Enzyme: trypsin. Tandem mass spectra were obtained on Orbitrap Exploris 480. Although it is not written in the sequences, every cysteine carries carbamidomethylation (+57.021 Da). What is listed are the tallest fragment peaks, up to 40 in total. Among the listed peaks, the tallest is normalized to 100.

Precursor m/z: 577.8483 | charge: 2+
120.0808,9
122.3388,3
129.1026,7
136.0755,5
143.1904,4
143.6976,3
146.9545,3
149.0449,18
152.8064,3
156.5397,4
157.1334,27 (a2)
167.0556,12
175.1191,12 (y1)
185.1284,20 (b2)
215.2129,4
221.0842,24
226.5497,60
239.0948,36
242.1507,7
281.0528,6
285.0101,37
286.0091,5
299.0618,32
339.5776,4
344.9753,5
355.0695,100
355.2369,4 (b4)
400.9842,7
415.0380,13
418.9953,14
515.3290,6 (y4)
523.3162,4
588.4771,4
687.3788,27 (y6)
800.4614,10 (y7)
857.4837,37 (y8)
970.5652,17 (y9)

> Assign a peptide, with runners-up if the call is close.
ALLGIGDNLIR - 0.99

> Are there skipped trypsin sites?
Zero.

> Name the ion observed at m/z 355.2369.
That's b4 at m/z 355.2369, in other words the first 4 residues (ALLG), charge 1+.

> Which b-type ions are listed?
b2 and b4.